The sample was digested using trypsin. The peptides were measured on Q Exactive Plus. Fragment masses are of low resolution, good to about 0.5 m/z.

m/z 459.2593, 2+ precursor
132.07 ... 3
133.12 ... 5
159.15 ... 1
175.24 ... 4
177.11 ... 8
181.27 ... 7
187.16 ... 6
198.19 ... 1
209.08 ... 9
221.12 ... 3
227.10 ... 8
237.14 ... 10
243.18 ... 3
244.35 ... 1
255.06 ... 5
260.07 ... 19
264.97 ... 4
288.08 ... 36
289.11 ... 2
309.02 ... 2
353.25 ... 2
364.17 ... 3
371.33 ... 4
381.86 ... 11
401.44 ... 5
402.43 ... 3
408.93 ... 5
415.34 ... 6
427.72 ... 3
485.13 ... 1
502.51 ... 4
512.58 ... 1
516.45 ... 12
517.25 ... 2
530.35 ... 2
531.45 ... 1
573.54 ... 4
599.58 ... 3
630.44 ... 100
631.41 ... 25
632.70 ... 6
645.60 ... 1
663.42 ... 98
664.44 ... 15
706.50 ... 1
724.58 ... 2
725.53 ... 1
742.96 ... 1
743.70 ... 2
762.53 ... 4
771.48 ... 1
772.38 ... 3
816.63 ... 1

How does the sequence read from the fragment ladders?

Since the precursor at m/z 459.2593 has charge 2+, its neutral mass is 916.504 Da.

From a start of water plus a proton (19.018), the y ions read from the C-terminal end:
y1 175.24: +156.22 = R
y3 401.44: +226.20 = a gap that could be E + P, or L/I + L/I
y4 516.45: +115.01 = D
y5 663.42: +146.97 = maybe F, or M(+15.99)
y6 762.53: +99.11 = V
Intact peptide (MH+) less the final y ion: 154.98 = a gap (residues unknown)

Putting the steps together: {154.98}V{146.97}D{226.20}R. This is not a full sequence.

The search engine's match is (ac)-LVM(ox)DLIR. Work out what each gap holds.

Gap 154.98 -> (ac)-L (155.095)
Gap 146.97 -> M(ox) (147.035)
Gap 226.20 -> LI (226.168)
The peptide's calculated mass is 916.505 Da.

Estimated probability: 0.90
Interpreted peaks:
| m/z | ion |
|---|---|
| 175.24 | y1 +R |
| 401.44 | y3 +LI |
| 516.45 | y4 +D |
| 663.42 | y5 +M(ox) |
| 762.53 | y6 +V |
| 381.86 | y6++ |
| 630.44 | b5 |
| 237.14 | b2-H2O |
| 631.41 | b5 iso1 |
| 664.44 | y5 iso1 |